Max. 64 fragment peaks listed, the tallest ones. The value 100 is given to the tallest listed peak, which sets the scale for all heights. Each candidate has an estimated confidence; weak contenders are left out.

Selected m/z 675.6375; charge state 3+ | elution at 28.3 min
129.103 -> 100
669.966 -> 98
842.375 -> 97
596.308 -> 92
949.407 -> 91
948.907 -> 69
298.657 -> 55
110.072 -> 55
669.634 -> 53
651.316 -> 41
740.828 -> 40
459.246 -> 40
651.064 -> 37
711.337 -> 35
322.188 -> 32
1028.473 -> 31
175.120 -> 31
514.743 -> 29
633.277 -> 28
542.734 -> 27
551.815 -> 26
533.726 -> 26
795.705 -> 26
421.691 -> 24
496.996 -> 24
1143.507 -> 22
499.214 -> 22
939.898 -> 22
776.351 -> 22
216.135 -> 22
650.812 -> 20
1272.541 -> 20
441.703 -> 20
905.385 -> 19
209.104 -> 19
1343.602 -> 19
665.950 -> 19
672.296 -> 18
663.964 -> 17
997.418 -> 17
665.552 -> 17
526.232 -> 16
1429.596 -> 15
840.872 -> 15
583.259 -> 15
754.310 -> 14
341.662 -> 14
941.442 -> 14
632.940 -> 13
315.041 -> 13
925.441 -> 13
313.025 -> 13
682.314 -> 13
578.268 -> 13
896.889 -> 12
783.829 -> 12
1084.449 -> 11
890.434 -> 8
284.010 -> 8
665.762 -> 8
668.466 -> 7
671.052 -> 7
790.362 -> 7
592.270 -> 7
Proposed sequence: KSEEAHAEDSVMDHHFR
Certainty: high
Other possibilities: none
Modified residues: none; Chemical formula: C84H125N27O30S; Theoretical neutral mass: 2023.8806 Da; Protein: SERPINE1 mRNA-binding protein 1 (SERBP1, Q8NC51); Residues: 329-345; Neutral mass: 2023.891 Da; Order not shown by the fragments: none
Interpreted peaks:
110.07  immonium H
175.12  y1+
209.10  int. AH
216.14  b2+
298.66  y4++
322.19  y2+
341.66  b6++
421.69  y6++
441.70  b8++
459.25  y3+
499.21  b9++
514.74  y8++
533.73  b10-H2O++
542.73  b10++
583.26  b11-H2O++
592.27  b11++
596.31  y4+
632.94  y16+++
633.28  y16+++ isotope
669.63  parent-H2O+++
669.97  parent-NH3+++
672.30  y11++
682.31  b6+
711.34  y5+
740.83  y12++
776.35  y13++
783.83  b14++
840.87  y14++
842.38  y6+
905.39  y15++
939.90  y16-H2O++
941.44  y7+
948.91  y16++
949.41  y16++ isotope
997.42  b9+
1028.47  y8+
1084.45  b10+
1143.51  y9+
1272.54  y10+
1343.60  y11+
1429.60  b13+

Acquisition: Sample organism: Homo sapiens. Peptides were fragmented with HCD.